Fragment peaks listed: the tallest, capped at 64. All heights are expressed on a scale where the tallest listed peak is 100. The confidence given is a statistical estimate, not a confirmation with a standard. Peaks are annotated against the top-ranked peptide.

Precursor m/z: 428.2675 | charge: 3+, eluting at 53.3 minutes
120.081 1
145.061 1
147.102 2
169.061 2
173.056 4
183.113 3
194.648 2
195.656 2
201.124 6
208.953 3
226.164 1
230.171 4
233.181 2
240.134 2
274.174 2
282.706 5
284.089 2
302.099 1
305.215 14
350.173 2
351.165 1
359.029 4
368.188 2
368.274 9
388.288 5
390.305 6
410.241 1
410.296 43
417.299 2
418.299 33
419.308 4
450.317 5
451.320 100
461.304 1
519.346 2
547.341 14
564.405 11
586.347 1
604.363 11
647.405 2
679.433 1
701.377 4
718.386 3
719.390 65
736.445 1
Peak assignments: 451.320 is y1 +K(+304.21), 226.164 is y1++, 418.299 is b1 +(+304.21)-I, 586.347 is b3-NH3, 390.305 is a1, 305.215 is intact tag, 419.308 is b1 isotope
Match: (+304.21)-IQGATGK(+304.21)
Chance of being right: 35%
Alternatives: (+304.21)-ITGANAK(+304.21) [10%]
Neutral mass: 1281.781 Da

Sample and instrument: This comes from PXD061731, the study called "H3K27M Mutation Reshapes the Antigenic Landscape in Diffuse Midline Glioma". The biological source of the sample is Homo sapiens. Experimental condition: strain: BT245; material: cells; genotype: H3K27M mutant (parental); health: diffuse midline glioma, H3K27-altered; treatment: untreated; medium: tumour stem medium; extract: HLA class I immunoprecipitation (W6/32). Enzyme used for proteolysis: trypsin. Fragmentation by HCD; spectra measured on Orbitrap Exploris 480.